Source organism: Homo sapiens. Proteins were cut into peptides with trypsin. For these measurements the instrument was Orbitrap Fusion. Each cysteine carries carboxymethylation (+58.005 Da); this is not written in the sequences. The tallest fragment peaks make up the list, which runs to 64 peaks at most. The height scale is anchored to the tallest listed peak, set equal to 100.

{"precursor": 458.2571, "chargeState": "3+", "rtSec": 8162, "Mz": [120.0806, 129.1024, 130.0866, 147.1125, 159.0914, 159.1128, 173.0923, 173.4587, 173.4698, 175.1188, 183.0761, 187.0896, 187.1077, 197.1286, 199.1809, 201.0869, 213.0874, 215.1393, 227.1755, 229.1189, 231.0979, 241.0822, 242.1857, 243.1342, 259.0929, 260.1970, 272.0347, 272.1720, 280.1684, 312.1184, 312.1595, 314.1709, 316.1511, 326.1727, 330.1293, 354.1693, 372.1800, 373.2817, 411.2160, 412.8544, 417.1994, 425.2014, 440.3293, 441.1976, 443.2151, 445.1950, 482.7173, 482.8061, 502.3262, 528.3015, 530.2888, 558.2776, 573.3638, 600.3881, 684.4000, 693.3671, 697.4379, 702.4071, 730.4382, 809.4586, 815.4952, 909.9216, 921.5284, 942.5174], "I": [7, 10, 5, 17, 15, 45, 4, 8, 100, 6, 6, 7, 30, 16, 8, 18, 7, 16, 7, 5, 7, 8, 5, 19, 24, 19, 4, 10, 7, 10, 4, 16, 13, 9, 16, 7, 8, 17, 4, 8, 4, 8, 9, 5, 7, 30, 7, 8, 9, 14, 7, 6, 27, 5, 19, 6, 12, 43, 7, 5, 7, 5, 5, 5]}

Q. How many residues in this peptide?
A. Length: 12 residues.

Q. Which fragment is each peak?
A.
159.1128 → a2
702.4071 → y6
445.1950 → b4
187.1077 → b2
573.3638 → y5
684.4000 → y6-H2O
260.1970 → y2
147.1125 → y1
373.2817 → y3
314.1709 → LEA internal
330.1293 → EAE internal
316.1511 → b3
129.1024 → y1-H2O
312.1184 → EAE-H2O internal
502.3262 → y4
372.1800 → EEL internal
443.2151 → LEAE internal
815.4952 → y7
354.1693 → EEL-H2O internal
558.2776 → b5
242.1857 → y2-H2O
130.0866 → y1-NH3
417.1994 → a4

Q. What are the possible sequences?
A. SVEELLEAELLK
Conf.: secure, 99%
Runners-up: none close

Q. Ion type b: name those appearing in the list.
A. b2, b3, b4 and b5.